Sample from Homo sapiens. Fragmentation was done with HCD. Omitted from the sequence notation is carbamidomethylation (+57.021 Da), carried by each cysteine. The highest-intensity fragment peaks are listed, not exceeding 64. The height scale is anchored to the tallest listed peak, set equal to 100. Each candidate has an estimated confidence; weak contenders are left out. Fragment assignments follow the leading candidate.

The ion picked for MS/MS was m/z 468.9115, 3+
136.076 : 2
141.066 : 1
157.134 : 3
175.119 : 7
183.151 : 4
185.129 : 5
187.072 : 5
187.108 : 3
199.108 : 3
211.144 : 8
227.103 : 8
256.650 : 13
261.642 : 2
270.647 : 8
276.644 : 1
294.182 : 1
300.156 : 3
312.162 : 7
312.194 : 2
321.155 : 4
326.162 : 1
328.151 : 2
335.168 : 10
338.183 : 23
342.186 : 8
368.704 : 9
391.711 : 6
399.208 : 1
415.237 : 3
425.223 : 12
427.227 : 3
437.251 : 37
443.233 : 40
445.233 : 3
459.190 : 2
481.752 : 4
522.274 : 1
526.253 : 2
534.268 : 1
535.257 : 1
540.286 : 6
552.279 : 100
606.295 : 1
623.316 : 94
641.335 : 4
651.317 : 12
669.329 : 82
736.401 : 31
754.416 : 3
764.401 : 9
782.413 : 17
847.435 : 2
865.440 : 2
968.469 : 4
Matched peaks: 175.12 is y1 +R, 338.18 is y2 +Y, 437.25 is y3 +V, 552.28 is y4 +D, 276.64 is y4^2, 623.32 is y5 +A, 312.16 is y5^2, 736.40 is y6 +L, 368.70 is y6^2, 865.44 is y7 +E, 481.75 is y8^2 +P, 211.14 is b2 +PL, 342.19 is b3 +M, 443.23 is b4 +T, 540.29 is b5 +P, 669.33 is b6 +E, 782.41 is b7 +L, 968.47 is b9 +AD, 321.16 is y2-NH3, 534.27 is y4-H2O, 535.26 is y4-NH3, 606.30 is y5-NH3, 847.44 is y7-H2O, 425.22 is b4-H2O, 522.27 is b5-H2O, 651.32 is b6-H2O, 764.40 is b7-H2O, 183.15 is a2, 415.24 is a4, 641.34 is a6, 754.42 is a7, 157.13 is internal LA-CO, 185.13 is internal LA, 187.07 is internal AD, 199.11 is internal TP, 227.10 is internal PE, 300.16 is internal LAD, 328.15 is internal TPE, 459.19 is internal MTPE, 526.25 is internal PELAD, 136.08 is imm Y
What it could be: {"PLMTPELADVYR": 0.99}
Modifications: none
Molecular formula: C63H101N15O19S
Intensity explained: 91%
Species: Homo sapiens
Measured neutral mass: 1403.713 Da